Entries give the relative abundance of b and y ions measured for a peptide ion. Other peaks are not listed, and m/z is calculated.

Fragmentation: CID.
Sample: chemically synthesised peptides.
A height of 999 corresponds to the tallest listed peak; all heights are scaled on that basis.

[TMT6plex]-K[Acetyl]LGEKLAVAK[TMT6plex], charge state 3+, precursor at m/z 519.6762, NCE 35
'257.184','20' [b2++]
'273.694','10' [y3++]
'376.276','370' [y1]
'400.276','20' [b1]
'414.263','200' [b5++]
'429.802','20' [y6++]
'447.313','949' [y2]
'470.805','430' [b6++]
'506.324','759' [b7++]
'513.360','70' [b2]
'546.381','999' [y3]
'555.858','979' [b8++]
'591.376','320' [b9++]
'617.418','420' [y4]
'699.424','40' [b4]
'730.502','90' [y5]
'827.519','20' [b5]
'858.597','20' [y6]
'1011.640','10' [b7]

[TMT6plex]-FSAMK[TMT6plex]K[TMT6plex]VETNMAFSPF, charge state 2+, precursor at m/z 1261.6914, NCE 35
'535.308','10' [b3]
'666.348','10' [b4]
'804.991','190' [b8++]
'855.515','70' [b9++]
'912.536','370' [b10++]
'978.057','450' [b11++]
'1013.575','869' [b12++]
'1023.606','40' [b5]
'1043.450','20' [y9]
'1073.576','150' [y15++]
'1087.109','929' [b13++]
'1130.625','999' [b14++]
'1179.152','80' [b15++]
'1380.864','50' [b6]
'1479.932','60' [b7]
'1499.777','20' [y11]
'1608.975','60' [b8]
'1710.023','20' [b9]
'1824.066','20' [b10]

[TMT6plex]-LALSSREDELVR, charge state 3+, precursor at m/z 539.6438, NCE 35
'175.119','190' [y1]
'274.187','30' [y2]
'316.174','10' [y5++]
'343.254','80' [b1]
'387.271','230' [y3]
'414.291','140' [b2]
'429.274','160' [b6++]
'458.746','30' [y7++]
'493.795','110' [b7++]
'502.262','140' [y8++]
'516.314','559' [y4]
'527.375','270' [b3]
'551.309','679' [b8++]
'602.320','100' [y10++]
'614.407','140' [b4]
'615.830','889' [b9++]
'631.341','160' [y5]
'637.839','240' [y11++]
'672.372','999' [b10++]
'701.440','60' [b5]
'721.906','939' [b11++]
'760.384','210' [y6]
'986.583','20' [b7]
'1343.737','20' [b10]

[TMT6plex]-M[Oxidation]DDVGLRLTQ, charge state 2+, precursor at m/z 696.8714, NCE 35
'377.206','40' [b1]
'393.745','10' [y7++]
'492.233','290' [b2]
'508.772','50' [y9++]
'517.309','160' [y4]
'573.313','40' [b8++]
'607.260','669' [b3]
'623.837','250' [b9++]
'630.393','130' [y5]
'687.415','190' [y6]
'706.328','20' [b4]
'763.349','50' [b5]
'786.483','999' [y7]
'876.433','80' [b6]
'901.510','370' [y8]
'1016.537','110' [y9]
'1032.535','10' [b7]
'1246.666','10' [b9]

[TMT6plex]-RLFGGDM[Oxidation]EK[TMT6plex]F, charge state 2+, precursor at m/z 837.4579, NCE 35
'386.271','80' [b1]
'499.355','20' [b2]
'523.344','200' [y2]
'576.289','10' [b8++]
'588.284','20' [y8++]
'644.826','20' [y9++]
'646.424','30' [b3]
'652.387','30' [y3]
'703.445','20' [b4]
'754.918','220' [b9++]
'760.467','50' [b5]
'799.422','460' [y4]
'875.494','999' [b6]
'914.449','10' [y5]
'1022.529','10' [b7]
'1028.492','20' [y7]
'1151.572','110' [b8]
'1175.560','30' [y8]
'1288.645','60' [y9]

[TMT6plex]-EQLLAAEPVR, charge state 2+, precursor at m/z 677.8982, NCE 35
'359.213','160' [b1]
'371.240','519' [y3]
'487.271','170' [b2]
'500.283','50' [y4]
'571.320','110' [y5]
'600.355','240' [b3]
'642.357','220' [y6]
'713.440','320' [b4]
'755.441','180' [y7]
'784.477','300' [b5]
'855.514','320' [b6]
'868.525','130' [y8]
'984.556','999' [b7]
'996.584','250' [y9]
'1081.609','30' [b8]
'1180.677','150' [b9]

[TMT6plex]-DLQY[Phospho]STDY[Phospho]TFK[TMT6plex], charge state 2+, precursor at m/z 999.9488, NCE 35
'345.197','310' [b1]
'376.276','260' [y1]
'458.281','190' [b2]
'523.344','140' [y2]
'585.768','10' [y7++]
'586.340','300' [b3]
'624.392','150' [y3]
'771.312','30' [y9++]
'827.854','30' [y10++]
'829.369','460' [b4]
'867.422','659' [y4]
'916.401','80' [b5]
'982.448','999' [y5]
'1017.449','50' [b6]
'1083.496','120' [y6]
'1132.476','619' [b7]
'1170.528','310' [y7]
'1375.506','100' [b8]
'1413.558','140' [y8]
'1476.553','30' [b9]
'1623.622','80' [b10]
'1654.700','220' [y10]

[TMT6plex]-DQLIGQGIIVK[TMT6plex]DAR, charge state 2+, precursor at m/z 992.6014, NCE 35
'345.197','190' [b1]
'361.183','30' [y3]
'473.256','260' [b2]
'586.340','320' [b3]
'643.393','30' [y10++]
'699.424','380' [b4]
'699.935','150' [y11++]
'718.441','110' [y4]
'756.445','100' [b5]
'812.514','270' [b11++]
'817.509','120' [y5]
'820.506','909' [y13++]
'870.027','230' [b12++]
'884.504','180' [b6]
'905.546','120' [b13++]
'930.593','140' [y6]
'941.525','70' [b7]
'1043.677','50' [y7]
'1054.609','130' [b8]
'1100.699','250' [y8]
'1167.693','110' [b9]
'1228.757','40' [y9]
'1266.762','90' [b10]
'1285.779','529' [y10]
'1398.863','250' [y11]
'1511.947','110' [y12]
'1624.020','100' [b11]
'1640.006','160' [y13]
'1739.047','999' [b12]
'1810.084','100' [b13]

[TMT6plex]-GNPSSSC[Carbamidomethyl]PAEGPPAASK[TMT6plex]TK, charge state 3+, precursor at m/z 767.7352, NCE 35
'401.235','192' [b2]
'466.292','77' [y7++]
'498.287','77' [b3]
'514.819','768' [y8++]
'543.329','692' [y9++]
'585.319','154' [b4]
'605.418','77' [y3]
'607.851','154' [y10++]
'643.369','38' [y11++]
'672.351','577' [b5]
'692.450','999' [y4]
'759.383','615' [b6]
'834.525','77' [y6]
'919.414','461' [b7]
'931.577','269' [y7]
'950.985','230' [y17++]
'1027.522','38' [b17++]
'1028.630','423' [y8]
'1085.652','230' [y9]
'1087.504','230' [b9]
'1214.694','115' [y10]
'1216.547','307' [b10]
'1273.568','384' [b11]
'1382.784','77' [y12]

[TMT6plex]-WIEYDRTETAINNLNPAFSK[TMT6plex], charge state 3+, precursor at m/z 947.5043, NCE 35
'376.276','91' [y1]
'389.737','36' [y5++]
'416.250','54' [b1]
'463.308','109' [y2]
'529.334','36' [b2]
'610.376','145' [y3]
'617.343','18' [y9++]
'658.376','73' [b3]
'661.833','54' [b8++]
'681.413','73' [y4]
'712.356','36' [b9++]
'747.875','54' [b10++]
'778.466','708' [y5]
'804.417','109' [b11++]
'821.440','18' [b4]
'861.438','127' [b12++]
'874.973','73' [y14++]
'892.509','236' [y6]
'918.460','218' [b13++]
'936.466','127' [b5]
'953.023','91' [y15++]
'975.002','164' [b14++]
'1005.593','54' [y7]
'1010.537','36' [y16++]
'1032.023','999' [b15++]
'1080.550','73' [b16++]
'1092.568','109' [b6]
'1116.068','91' [b17++]
'1119.636','36' [y8]
'1156.590','73' [y18++]
'1189.603','73' [b18++]
'1213.132','127' [y19++]
'1233.119','54' [b19++]
'1233.679','91' [y9]
'1322.658','18' [b8]
'1494.743','18' [b10]
'1518.848','36' [y12]
'1607.827','36' [b11]

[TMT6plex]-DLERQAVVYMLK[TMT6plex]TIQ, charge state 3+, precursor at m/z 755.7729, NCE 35
'345.197','143' [b1]
'372.216','114' [b4++]
'436.245','86' [b5++]
'458.281','114' [b2]
'471.764','143' [b6++]
'521.298','342' [b7++]
'570.832','342' [b8++]
'587.324','200' [b3]
'652.364','713' [b9++]
'697.918','999' [y10++]
'717.884','371' [b10++]
'718.466','628' [y4]
'743.425','29' [b4]
'774.426','171' [b11++]
'831.550','371' [y5]
'839.997','114' [y12++]
'871.484','57' [b5]
'904.519','57' [y13++]
'942.521','29' [b6]
'953.055','542' [b12++]
'961.061','228' [y14++]
'962.591','257' [y6]
'1003.579','314' [b13++]
'1041.589','114' [b7]
'1060.121','285' [b14++]
'1125.654','228' [y7]
'1140.657','114' [b8]
'1224.722','86' [y8]
'1303.721','57' [b9]
'1434.761','29' [b10]
'1522.886','29' [y11]
'1547.845','29' [b11]